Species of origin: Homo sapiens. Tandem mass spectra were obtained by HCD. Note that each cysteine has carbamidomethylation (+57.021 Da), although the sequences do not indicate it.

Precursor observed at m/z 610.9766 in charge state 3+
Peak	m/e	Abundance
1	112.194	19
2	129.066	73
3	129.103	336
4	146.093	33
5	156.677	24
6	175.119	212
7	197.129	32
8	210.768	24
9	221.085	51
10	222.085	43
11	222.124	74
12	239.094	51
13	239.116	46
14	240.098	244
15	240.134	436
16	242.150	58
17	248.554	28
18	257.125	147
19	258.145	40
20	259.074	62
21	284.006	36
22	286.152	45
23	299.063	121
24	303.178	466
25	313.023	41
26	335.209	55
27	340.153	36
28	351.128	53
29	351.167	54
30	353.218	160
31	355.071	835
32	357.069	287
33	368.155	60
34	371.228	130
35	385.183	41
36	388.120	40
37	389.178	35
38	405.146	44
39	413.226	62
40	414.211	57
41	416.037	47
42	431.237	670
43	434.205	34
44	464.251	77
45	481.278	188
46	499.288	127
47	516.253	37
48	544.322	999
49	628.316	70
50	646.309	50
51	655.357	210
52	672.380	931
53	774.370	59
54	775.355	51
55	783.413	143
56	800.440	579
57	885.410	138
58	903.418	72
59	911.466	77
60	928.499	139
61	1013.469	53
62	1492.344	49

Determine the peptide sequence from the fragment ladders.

Taking the precursor at m/z 610.9766 with its charge of 3+, we get a neutral mass of 1829.908 Da.

With water plus a proton (19.018) as the starting point, the y ladder from the C-terminus reads:
y1 175.119: +156.101 = R
y2 303.178: +128.059 = Q
y3 431.237: +128.059 = Q
y4 544.322: +113.085 = L/I
y5 672.380: +128.058 = Q
y6 800.440: +128.060 = Q
y7 928.499: +128.059 = Q
Remainder from the last y ion to MH+: 902.42 = an unresolved gap

From a start of one proton (1.007), the b ions read from the N-terminal end:
b2 258.145: +257.138 = possibly E + K, or R + T
b3 371.228: +113.083 = L/I
b4 499.288: +128.060 = Q
b? 903.418: +404.130 = an unresolved gap

These steps get as far as (257.138 Da)LQ(404.130 Da)QQQLQQR, leaving the gaps open. I and L are not distinguished.

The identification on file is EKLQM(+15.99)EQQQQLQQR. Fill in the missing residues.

The gap of 257.138 is EK, calculated 257.138.
The gap of 404.130 is M(+15.99)EQ, calculated 404.137.
Its calculated mass is 1829.905 Da, and the precursor gives 1829.908.

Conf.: secure
Assigned peaks: {"175.12": "y1", "303.18": "y2", "431.24": "y3", "544.32": "y4", "672.38": "y5", "800.44": "y6", "928.50": "y7", "258.15": "b2", "371.23": "b3", "499.29": "b4", "903.42": "b7", "286.15": "y2-NH3", "413.23": "y3-H2O", "414.21": "y3-NH3", "655.36": "y5-NH3", "783.41": "y6-NH3", "911.47": "y7-NH3", "240.13": "b2-H2O", "353.22": "b3-H2O", "481.28": "b4-H2O", "628.32": "b5-H2O", "885.41": "b7-H2O", "1013.47": "b8-H2O", "242.15": "internal-LQ", "257.13": "internal-QQ", "385.18": "internal-QQQ", "405.15": "internal-QM(+15.99)E"}